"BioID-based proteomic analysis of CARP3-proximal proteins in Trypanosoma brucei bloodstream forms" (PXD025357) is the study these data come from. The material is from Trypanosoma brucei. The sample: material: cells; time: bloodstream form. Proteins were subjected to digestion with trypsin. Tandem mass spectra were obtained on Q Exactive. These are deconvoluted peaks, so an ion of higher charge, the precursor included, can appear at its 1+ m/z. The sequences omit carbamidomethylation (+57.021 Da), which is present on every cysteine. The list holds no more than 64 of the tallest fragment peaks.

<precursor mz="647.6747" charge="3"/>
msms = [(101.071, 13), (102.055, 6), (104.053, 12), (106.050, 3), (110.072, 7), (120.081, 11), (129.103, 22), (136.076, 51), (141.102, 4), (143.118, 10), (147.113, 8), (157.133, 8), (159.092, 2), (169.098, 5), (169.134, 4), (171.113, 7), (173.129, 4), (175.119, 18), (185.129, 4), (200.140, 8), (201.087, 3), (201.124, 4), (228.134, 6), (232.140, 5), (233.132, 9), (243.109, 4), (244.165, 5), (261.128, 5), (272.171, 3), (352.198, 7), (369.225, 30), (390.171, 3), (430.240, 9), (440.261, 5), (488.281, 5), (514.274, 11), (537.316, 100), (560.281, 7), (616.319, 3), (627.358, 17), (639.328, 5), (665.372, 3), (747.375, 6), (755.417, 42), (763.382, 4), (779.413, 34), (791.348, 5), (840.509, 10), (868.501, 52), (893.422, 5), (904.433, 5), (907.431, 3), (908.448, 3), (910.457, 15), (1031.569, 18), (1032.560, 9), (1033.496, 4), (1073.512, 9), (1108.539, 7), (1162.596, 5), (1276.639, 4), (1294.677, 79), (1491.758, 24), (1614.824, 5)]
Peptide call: RQQTLQLYMNQPAPPR [confident, 99%]
Elemental formula: C84H137N27O24S | Theoretical neutral mass: 1940.0050 Da | Mass error: -1.4 ppm | Bond coverage: 12 of 15 | Observed mass: 1940.002 Da
Annotated peaks: 101.071 (immonium Q) | 104.053 (immonium M) | 136.076 (immonium Y) | 141.102 (internal PA-CO) | 169.098 (internal PA) | 175.119 (y1) | 243.109 (internal NQ) | 272.171 (y2) | 352.198 (y3-NH3) | 369.225 (y3) | 440.261 (y4) | 514.274 (b4) | 537.316 (y5) | 627.358 (b5) | 665.372 (y6) | 755.417 (b6) | 779.413 (y7) | 840.509 (a7) | 868.501 (b7) | 893.422 (y8-NH3) | 910.457 (y8) | 1031.569 (b8) | 1073.512 (y9) | 1162.596 (b9) | 1276.639 (b10)